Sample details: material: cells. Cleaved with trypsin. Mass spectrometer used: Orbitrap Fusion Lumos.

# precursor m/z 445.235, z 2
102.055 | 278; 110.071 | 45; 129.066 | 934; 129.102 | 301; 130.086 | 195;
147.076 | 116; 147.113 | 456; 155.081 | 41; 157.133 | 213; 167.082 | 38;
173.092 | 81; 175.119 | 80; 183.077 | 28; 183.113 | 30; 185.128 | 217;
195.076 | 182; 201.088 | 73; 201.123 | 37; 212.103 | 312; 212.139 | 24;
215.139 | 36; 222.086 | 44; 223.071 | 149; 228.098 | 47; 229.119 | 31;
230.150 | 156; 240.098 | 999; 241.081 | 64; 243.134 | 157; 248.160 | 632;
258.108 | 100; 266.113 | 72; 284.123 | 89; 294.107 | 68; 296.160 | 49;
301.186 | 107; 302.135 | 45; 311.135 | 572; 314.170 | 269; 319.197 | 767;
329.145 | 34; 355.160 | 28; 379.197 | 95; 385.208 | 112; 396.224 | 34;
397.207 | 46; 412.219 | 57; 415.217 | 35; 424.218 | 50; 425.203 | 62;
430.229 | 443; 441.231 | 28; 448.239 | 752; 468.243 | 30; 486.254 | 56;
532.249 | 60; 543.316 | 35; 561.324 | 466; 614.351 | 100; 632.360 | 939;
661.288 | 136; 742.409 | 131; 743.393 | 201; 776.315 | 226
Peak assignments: {"102.055": "a1+", "129.102": "y1-H2O+", "130.086": "y1-NH3+", "147.113": "y1+", "155.081": "internal-AT-H2O", "157.133": "internal-AL-CO", "173.092": "internal-AT", "183.077": "internal-EA-H2O", "185.128": "internal-AL", "201.088": "internal-EA", "215.139": "internal-LE-CO", "230.150": "y2-H2O+", "240.098": "b2-H2O+", "241.081": "b2-NH3+", "243.134": "internal-LE", "248.160": "y2+", "258.108": "b2+", "284.123": "internal-EAT-H2O", "296.160": "internal-ALE-H2O", "301.186": "y3-H2O+", "302.135": "internal-EAT", "311.135": "b3-H2O+", "314.170": "internal-ALE", "319.197": "y3+", "329.145": "b3+", "385.208": "internal-ALEA", "415.217": "internal-LEAT", "424.218": "b4-H2O+", "425.203": "b4-NH3+", "430.229": "y4-H2O+", "448.239": "y4+", "543.316": "y5-H2O+", "561.324": "y5+", "614.351": "y6-H2O+", "632.360": "y6+", "742.409": "y7-H2O+", "743.393": "y7-NH3+"}
Ranked matches:
* EQALEATK (99%)
Bond coverage: 6 of 7
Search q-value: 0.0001
Order taken from the database: E1-Q2